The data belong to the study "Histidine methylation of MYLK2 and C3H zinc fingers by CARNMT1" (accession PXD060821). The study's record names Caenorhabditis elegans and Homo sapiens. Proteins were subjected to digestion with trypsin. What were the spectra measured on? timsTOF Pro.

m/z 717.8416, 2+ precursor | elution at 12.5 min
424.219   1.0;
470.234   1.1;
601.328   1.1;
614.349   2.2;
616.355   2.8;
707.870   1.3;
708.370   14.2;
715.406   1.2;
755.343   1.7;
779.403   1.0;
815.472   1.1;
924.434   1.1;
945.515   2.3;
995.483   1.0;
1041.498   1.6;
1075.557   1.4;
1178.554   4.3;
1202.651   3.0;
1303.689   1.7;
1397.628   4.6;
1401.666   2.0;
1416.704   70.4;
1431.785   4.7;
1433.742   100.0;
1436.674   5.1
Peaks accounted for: 424.219: y3, 755.343: b6, 779.403: y6, 1041.498: y8, 1178.554: y9
Proposed peptide: QQHFDVQQYNK (very likely, 90%)
Formula: C63H91N19O20; Theoretical neutral mass: 1433.6688 Da; Protein match: Calcium uniporter regulatory subunit MCUb, mitochondrial (MCUB, Q9NWR8); Species: Homo sapiens; Order not shown by the fragments: F4-D5, Y9-K11